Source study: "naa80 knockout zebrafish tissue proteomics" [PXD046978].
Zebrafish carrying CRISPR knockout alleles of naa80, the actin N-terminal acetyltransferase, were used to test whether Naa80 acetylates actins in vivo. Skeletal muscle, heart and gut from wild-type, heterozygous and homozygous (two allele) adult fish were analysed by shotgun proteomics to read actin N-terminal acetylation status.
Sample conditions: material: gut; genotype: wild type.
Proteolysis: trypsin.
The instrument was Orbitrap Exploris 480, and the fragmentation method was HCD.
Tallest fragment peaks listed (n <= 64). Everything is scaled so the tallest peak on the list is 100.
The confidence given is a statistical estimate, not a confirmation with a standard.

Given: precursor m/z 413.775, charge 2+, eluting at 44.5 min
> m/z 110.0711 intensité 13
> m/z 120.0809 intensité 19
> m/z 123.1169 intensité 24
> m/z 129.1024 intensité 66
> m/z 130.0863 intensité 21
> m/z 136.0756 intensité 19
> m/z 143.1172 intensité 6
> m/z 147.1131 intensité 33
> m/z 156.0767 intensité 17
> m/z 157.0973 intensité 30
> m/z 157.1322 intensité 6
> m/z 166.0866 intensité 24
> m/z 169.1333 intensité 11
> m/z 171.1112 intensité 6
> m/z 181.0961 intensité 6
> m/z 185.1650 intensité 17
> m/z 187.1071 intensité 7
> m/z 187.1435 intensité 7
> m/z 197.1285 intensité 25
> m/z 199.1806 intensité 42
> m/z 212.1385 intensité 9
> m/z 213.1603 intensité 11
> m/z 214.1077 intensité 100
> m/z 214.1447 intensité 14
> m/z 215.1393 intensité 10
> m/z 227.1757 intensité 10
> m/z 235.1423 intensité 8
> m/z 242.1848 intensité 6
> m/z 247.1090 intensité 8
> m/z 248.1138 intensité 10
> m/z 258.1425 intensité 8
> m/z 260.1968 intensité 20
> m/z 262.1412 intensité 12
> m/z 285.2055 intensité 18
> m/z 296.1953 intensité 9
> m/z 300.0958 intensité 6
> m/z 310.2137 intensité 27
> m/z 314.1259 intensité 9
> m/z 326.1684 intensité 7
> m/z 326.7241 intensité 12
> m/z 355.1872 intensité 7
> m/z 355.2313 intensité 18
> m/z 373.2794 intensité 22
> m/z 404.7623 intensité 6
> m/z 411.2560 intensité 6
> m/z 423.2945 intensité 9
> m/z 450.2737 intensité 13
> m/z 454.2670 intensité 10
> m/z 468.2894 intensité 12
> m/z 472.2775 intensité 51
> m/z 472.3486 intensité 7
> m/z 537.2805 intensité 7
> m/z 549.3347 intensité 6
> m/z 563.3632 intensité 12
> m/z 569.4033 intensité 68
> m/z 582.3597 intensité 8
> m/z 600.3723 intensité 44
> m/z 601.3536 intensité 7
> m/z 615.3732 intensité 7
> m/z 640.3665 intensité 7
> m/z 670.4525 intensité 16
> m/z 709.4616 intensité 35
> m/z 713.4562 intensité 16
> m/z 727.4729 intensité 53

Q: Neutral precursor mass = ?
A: 825.535 Da [(m/z − 1.00728) × 2].

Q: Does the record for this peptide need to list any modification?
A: None.

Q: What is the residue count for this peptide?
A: The peptide is 8 residues long.

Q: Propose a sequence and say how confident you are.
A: VGTPVIIK, confident, 99%

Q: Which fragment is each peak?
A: 569.4033 y5, 129.1024 a2, 727.4729 y7, 709.4616 y7-H2O, 147.1131 y1, 157.0973 b2, 310.2137 int(PVI), 373.2794 y3, 130.0863 y1-NH3, 260.1968 y2, 355.2313 y7-H2O++, 285.2055 y5++, 670.4525 y6, 326.7241 y6-H2O++, 454.2670 b5, 423.2945 int(PVII), 258.1425 b3, 472.3486 y4, 549.3347 b6-H2O, 242.1848 y2-H2O

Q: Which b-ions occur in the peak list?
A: b2, b3 and b5.

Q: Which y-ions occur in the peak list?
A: y1, y2, y3, y4, y5, y6 and y7.